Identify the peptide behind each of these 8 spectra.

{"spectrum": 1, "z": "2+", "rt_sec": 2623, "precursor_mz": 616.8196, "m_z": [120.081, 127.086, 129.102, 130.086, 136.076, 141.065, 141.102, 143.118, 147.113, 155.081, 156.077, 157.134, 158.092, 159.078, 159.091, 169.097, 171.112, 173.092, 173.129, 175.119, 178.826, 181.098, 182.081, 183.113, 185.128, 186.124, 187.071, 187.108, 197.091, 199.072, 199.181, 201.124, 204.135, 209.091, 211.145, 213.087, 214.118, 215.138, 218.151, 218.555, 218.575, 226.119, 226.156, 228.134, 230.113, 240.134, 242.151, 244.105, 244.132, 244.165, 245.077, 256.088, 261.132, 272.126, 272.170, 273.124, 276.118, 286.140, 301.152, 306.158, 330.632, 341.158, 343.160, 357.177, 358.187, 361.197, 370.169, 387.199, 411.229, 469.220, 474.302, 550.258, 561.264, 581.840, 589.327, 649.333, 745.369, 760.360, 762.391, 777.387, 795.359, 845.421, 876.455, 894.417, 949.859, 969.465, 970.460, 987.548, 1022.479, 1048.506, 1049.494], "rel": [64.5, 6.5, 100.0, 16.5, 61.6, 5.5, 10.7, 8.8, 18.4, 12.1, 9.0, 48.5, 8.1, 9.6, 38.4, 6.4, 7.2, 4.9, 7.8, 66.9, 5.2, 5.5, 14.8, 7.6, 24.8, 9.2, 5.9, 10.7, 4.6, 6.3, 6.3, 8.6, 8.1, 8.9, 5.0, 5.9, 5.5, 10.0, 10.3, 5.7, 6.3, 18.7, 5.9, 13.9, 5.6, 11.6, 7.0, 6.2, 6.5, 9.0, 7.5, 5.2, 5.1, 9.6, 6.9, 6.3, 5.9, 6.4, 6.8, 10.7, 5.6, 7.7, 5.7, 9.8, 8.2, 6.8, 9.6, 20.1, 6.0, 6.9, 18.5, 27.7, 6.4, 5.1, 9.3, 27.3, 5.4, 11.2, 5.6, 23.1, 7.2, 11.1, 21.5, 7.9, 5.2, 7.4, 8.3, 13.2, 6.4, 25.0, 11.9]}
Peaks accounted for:
- 175.119: y1
- 387.199: y3
- 550.258: y4
- 649.333: y5
- 777.387: y6
- 876.455: y7
- 1048.506: y9
- 185.128: b2
- 242.151: b3
- 357.177: b4
- 158.092: y1-NH3
- 370.169: y3-NH3
- 760.360: y6-NH3
- 157.134: a2
- 272.126: GDV internal
- 286.140: LGD internal
- 343.160: DVQ internal
- 136.076: immonium Y
Best candidate: ALGDVQVYPDR (prob. 99%)
Calculated mass: 1231.6197 Da | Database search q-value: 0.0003

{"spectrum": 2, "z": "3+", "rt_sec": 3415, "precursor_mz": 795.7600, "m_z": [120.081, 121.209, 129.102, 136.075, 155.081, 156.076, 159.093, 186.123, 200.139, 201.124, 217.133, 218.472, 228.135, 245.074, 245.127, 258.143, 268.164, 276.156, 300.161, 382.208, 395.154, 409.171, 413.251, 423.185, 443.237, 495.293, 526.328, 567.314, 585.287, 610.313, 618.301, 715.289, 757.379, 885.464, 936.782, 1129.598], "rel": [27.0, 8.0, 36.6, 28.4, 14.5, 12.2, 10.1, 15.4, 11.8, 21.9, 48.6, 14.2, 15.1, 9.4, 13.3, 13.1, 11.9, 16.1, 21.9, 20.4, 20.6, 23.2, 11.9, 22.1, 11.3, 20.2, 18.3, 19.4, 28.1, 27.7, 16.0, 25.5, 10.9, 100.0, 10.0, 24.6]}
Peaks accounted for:
- 276.156: y2
- 618.301: y5
- 885.464: y8
- 443.237: y8²⁺
- 1129.598: y10
- 186.123: b2
- 413.251: b4
- 526.328: b5
- 129.102: y1-H2O
- 258.143: y2-H2O
- 268.164: PGL internal
- 382.208: PGLN internal
- 495.293: PGLNI internal
- 120.081: immonium F
Best candidate: GKNILIATGSEATPFPGLNIDEK (prob. 90%)
Calculated mass: 2384.2587 Da | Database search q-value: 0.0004

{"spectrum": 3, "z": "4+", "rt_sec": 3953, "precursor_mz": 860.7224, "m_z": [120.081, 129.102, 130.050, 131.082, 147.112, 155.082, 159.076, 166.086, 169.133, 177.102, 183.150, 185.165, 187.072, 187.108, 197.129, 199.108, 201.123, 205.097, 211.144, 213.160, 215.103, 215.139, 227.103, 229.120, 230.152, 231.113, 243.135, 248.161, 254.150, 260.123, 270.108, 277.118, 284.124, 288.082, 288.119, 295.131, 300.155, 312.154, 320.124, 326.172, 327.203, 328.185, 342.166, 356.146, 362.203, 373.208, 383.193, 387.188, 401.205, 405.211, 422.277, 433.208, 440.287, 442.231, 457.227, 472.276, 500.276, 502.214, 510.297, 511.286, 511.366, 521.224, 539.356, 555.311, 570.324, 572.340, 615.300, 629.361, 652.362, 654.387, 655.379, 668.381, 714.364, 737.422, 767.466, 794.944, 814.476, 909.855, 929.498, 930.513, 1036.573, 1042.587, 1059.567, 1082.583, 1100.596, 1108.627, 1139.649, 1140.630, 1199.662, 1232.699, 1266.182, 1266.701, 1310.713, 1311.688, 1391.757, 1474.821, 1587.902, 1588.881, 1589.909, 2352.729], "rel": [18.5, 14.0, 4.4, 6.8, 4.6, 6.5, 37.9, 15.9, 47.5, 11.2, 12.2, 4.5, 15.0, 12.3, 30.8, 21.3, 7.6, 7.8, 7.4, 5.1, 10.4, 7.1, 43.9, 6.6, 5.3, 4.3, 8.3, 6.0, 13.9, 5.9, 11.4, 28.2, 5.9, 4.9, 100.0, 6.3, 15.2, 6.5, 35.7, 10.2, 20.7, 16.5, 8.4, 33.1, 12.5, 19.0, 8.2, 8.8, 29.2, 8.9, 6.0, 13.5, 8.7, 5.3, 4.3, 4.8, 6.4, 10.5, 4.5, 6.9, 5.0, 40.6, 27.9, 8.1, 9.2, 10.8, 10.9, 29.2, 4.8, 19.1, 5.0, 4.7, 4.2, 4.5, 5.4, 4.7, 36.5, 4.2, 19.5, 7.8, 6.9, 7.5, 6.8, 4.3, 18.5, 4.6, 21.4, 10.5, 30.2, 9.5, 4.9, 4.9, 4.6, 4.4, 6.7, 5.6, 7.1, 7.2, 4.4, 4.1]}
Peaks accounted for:
- 147.112: y1
- 248.161: y2
- 362.203: y3
- 572.340: y5
- 629.361: y6
- 814.476: y8
- 929.498: y9
- 1042.587: y10
- 1139.649: y11
- 570.324: y11²⁺
- 1310.713: y13
- 159.076: b2
- 288.119: b3
- 401.205: b4
- 500.276: b5
- 615.300: b6
- 714.364: b7
- 1199.662: b24²⁺
- 129.102: y1-H2O
- 230.152: y2-H2O
- 555.311: y5-NH3
- 270.108: b3-H2O
- 383.193: b4-H2O
- 131.082: a2
- 260.123: a3
- 373.208: a4
- 472.276: a5
- 254.150: PVG internal
- 284.124: GPE internal
- 300.155: GEI internal
- 312.154: DVP internal
- 326.172: PID internal
- 328.185: IVD internal
- 457.227: EIVD internal
- 511.286: PIDGK internal
Best candidate: TGEIVDVPVGPELLGRVVDALGNPIDGKGPINTK (prob. 99%)
Calculated mass: 3438.8722 Da | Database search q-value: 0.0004

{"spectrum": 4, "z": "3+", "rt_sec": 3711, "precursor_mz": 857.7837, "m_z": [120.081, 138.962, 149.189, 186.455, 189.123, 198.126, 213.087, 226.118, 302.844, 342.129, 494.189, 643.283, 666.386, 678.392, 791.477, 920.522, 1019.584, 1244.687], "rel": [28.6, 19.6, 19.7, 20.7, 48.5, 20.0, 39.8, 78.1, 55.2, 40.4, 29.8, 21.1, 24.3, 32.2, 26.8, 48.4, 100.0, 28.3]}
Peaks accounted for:
- 189.123: y2
- 678.392: b7
- 791.477: b8
- 920.522: b9
- 1019.584: b10
- 1244.687: b12
- 198.126: PQ-CO internal
- 213.087: PD internal
- 226.118: PQ internal
- 342.129: PDE internal
- 666.386: PLNLEV internal
- 120.081: immonium F
Best candidate: KGPAPLNLEVPQYSFPDESTLVIG (prob. 90%)
Calculated mass: 2570.3268 Da | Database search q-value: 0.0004

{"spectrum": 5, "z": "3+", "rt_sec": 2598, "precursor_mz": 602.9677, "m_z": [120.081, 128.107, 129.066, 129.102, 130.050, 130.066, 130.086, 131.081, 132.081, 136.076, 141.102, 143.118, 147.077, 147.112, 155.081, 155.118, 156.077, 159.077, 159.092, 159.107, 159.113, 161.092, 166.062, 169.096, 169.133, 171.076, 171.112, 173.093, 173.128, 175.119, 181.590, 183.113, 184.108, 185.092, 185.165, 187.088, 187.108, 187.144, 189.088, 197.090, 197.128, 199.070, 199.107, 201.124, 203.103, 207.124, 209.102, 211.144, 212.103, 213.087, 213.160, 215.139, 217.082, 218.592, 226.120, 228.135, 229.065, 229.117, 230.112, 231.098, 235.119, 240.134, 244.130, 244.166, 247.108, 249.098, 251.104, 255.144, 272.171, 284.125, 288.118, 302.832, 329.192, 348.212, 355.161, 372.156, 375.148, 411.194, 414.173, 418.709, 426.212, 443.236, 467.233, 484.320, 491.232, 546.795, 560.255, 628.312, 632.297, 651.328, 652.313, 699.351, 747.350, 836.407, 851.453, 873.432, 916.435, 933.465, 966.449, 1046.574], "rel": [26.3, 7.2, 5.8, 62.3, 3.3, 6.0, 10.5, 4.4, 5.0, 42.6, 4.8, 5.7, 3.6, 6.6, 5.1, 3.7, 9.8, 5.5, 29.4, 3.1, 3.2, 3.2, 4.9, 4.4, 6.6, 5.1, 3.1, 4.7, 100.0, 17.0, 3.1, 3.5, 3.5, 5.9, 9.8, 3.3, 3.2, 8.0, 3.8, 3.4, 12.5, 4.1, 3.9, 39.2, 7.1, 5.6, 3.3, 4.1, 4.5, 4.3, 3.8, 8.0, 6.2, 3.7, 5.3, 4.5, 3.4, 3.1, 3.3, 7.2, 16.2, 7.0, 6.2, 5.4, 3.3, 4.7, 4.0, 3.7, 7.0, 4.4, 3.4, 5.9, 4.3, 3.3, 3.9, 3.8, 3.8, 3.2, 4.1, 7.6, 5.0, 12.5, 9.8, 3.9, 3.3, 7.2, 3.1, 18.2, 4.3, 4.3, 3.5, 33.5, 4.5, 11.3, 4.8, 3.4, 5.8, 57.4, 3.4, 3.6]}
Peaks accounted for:
- 175.119: y1
- 443.236: y4
- 628.312: y6
- 699.351: y7
- 836.407: y8
- 418.709: y8²⁺
- 933.465: y9
- 467.233: y9²⁺
- 632.297: y12²⁺
- 747.350: y14²⁺
- 201.124: b2
- 426.212: y4-NH3
- 916.435: y9-NH3
- 183.113: b2-H2O
- 173.128: a2
- 129.066: AG internal
- 184.108: PN-CO internal
- 185.165: VI-CO internal
- 187.144: IT-CO internal
- 189.088: ES-CO internal
- 197.128: IT-H2O internal
- 199.070: ES-H2O internal
- 203.103: TE-CO internal
- 207.124: PH-CO internal
- 209.102: HA internal
- 212.103: PN internal
- 213.087: TE-H2O internal
- 213.160: VI internal
- 215.139: IT internal
- 217.082: ES internal
- 226.120: QP internal
- 231.098: TE internal
- 235.119: PH internal
- 375.148: TESG internal
- 491.232: PHAGQ internal
- 159.092: immonium W
Best candidate: TVITESGWPHAGQPNGR (prob. 99%)
Calculated mass: 1805.8809 Da | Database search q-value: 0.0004

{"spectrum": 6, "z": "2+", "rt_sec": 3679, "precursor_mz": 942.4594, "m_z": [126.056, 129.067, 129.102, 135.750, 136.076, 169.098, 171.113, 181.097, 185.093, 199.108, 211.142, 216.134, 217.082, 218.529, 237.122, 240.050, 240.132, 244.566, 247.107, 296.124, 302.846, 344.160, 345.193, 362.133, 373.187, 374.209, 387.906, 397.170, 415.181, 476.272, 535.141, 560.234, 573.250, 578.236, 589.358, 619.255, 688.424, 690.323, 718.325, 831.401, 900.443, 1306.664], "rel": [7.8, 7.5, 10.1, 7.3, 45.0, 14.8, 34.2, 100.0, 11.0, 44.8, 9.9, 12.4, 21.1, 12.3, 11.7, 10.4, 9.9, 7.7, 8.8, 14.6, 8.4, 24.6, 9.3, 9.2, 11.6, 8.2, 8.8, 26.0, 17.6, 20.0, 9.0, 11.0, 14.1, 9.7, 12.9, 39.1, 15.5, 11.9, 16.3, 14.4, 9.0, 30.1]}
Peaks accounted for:
- 476.272: y4
- 589.358: y5
- 688.424: y6
- 1306.664: y12
- 217.082: b2
- 415.181: b4
- 129.102: y1-H2O
- 296.124: b3-H2O
- 397.170: b4-H2O
- 560.234: b5-H2O
- 373.187: PAGF internal
- 619.255: PAGFMD internal
- 136.076: immonium Y
Best candidate: TDPTYPAGFMDVISIEK (prob. 90%)
Calculated mass: 1882.9023 Da | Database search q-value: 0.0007

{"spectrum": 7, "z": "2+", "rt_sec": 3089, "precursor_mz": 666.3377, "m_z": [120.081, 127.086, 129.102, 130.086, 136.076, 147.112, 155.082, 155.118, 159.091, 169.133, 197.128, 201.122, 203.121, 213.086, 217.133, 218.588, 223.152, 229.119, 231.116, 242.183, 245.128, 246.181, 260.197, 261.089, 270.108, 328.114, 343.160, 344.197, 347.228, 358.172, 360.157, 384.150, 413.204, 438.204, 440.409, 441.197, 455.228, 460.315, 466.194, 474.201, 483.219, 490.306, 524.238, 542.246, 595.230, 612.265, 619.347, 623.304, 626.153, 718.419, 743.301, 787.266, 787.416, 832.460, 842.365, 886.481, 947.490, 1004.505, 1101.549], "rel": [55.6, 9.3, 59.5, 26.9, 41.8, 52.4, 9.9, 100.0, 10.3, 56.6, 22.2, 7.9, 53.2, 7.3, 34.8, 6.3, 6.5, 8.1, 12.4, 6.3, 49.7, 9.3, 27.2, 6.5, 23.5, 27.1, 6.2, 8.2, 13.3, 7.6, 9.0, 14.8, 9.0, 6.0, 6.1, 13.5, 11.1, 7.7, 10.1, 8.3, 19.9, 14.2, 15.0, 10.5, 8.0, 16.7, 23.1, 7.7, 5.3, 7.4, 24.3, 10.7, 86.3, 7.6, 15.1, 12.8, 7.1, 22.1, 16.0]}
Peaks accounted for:
- 147.112: y1
- 260.197: y2
- 490.306: y4
- 619.347: y5
- 718.419: y6
- 832.460: y7
- 947.490: y8
- 1004.505: y9
- 1101.549: y10
- 231.116: b2
- 842.365: b8
- 129.102: y1-H2O
- 130.086: y1-NH3
- 203.121: a2
- 270.108: PGD internal
- 343.160: NVE internal
- 344.197: MVL internal
- 360.157: VEM internal
- 384.150: PGDN internal
- 474.201: NVEM internal
- 483.219: PGDNV internal
- 612.265: PGDNVE internal
Best candidate: VMPGDNVEMVLK (prob. 99%)
Calculated mass: 1330.6625 Da | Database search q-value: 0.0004

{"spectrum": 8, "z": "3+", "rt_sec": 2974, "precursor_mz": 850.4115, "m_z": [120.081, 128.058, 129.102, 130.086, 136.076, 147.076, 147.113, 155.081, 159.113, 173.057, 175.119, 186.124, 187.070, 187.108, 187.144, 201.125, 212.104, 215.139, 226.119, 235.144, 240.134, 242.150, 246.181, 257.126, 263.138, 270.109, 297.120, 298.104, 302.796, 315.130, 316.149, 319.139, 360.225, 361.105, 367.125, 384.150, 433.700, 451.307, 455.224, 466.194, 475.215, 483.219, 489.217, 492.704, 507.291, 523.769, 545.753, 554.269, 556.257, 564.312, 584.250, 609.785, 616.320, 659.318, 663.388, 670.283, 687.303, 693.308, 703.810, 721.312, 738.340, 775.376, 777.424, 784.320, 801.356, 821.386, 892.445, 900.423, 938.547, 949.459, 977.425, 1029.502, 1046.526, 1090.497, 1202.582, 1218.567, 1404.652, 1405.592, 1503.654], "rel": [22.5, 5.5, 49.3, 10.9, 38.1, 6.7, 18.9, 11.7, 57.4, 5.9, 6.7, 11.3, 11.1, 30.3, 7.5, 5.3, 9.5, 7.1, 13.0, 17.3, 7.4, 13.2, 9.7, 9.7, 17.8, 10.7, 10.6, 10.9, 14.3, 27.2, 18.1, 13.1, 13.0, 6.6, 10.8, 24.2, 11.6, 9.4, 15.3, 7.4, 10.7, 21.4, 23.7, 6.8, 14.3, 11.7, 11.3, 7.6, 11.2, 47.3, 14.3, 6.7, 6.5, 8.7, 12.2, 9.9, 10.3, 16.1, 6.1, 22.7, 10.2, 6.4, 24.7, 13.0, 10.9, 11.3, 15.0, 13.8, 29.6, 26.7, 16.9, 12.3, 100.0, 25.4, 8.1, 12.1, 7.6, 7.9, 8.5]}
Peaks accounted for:
- 147.113: y1
- 246.181: y2
- 360.225: y3
- 507.291: y4
- 564.312: y5
- 663.388: y6
- 777.424: y7
- 892.445: y8
- 949.459: y9
- 1046.526: y10
- 523.769: y10²⁺
- 187.108: b2
- 316.149: b3
- 584.250: b5
- 721.312: b6
- 977.425: b8
- 489.217: b8²⁺
- 1090.497: b9
- 545.753: b9²⁺
- 1218.567: b10
- 609.785: b10²⁺
- 1404.652: b12
- 129.102: y1-H2O
- 130.086: y1-NH3
- 1029.502: y10-NH3
- 159.113: a2
- 556.257: a5
- 693.308: a6
- 155.081: PG internal
- 173.057: GD internal
- 187.070: EG internal
- 242.150: QL internal
- 257.126: QQ internal
- 270.109: PGD internal
- 297.120: QEG-H2O internal
- 315.130: QEG internal
- 319.139: GFN internal
- 384.150: PGDN internal
- 483.219: PGDNV internal
- 120.081: immonium F
Best candidate: SVEMHHQQLQEGVPGDNVGFNVK (prob. 99%)
Calculated mass: 2548.2129 Da | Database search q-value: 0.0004

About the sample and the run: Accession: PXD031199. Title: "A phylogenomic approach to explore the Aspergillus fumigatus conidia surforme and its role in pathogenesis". Cleaved with trypsin. Instrument | Q Exactive HF.